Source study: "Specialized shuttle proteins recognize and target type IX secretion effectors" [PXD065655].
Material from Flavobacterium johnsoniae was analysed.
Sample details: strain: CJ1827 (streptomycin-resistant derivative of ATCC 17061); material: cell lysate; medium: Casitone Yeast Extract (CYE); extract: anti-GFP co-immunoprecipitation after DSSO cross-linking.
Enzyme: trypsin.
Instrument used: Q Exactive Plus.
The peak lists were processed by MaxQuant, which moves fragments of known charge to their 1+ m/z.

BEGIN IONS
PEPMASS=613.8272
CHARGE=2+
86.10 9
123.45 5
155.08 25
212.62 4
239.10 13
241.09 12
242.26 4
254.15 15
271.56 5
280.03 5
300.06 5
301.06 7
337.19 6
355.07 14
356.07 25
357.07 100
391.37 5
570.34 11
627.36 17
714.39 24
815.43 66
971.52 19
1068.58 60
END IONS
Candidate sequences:
* SAPGVTSGPIAGGR: good
Mods: none; Formula: C51H87N17O18; Monoisotopic mass: 1225.6415 Da; Intensity explained: 54%; Bonds covered: 6 of 13; Measured neutral mass: 1225.640 Da; Order taken from the database: S1-A2, G4-V5, P9-R14
Explained peaks: y(6) 570.34, y(7) 627.36, y(8) 714.39, y(9) 815.43, y(11) 971.52, y(12) 1068.58, internal PG 155.08, internal PGV 254.15, Imm-L/I 86.10